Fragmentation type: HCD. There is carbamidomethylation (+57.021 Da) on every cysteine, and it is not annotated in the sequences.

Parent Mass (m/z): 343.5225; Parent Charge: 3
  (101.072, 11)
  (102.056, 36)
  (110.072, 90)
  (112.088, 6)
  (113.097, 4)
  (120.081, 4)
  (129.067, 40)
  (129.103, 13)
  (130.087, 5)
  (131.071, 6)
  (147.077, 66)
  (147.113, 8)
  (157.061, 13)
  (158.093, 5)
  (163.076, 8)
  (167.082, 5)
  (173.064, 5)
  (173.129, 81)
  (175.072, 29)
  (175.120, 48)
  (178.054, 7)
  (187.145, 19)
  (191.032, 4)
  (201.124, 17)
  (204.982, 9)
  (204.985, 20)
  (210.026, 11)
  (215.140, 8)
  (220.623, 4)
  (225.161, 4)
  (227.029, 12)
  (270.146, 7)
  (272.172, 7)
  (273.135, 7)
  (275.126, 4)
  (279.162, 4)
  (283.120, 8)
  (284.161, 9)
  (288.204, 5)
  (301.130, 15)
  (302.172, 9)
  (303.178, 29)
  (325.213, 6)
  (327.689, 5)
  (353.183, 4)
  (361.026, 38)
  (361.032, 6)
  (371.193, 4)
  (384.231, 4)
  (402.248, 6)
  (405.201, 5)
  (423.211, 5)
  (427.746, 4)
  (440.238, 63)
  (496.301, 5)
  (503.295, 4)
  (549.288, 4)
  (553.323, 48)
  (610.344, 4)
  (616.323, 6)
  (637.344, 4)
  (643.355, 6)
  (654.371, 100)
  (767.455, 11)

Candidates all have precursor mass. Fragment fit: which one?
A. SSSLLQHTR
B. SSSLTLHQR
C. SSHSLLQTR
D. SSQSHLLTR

Final answer: B, SSSLTLHQR.

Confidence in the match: very high
Peak identities: 101.072 immonium Q, 110.072 immonium H, 112.088 immonium R-17, 147.077 a2, 157.061 b2-18, 158.093 y1-17, 173.129 int SL-28, 175.072 b2, 175.120 y1, 187.145 int LT-28, 201.124 int SL, 215.140 int LT, 220.623 y3^2+, 284.161 int SLT-18, 302.172 int SLT, 303.178 y2, 327.689 y5^2+, 384.231 y6^2+, 423.211 y3-17, 427.746 y7^2+, 440.238 y3, 553.323 y4, 637.344 y5-17, 654.371 y5, 767.455 y6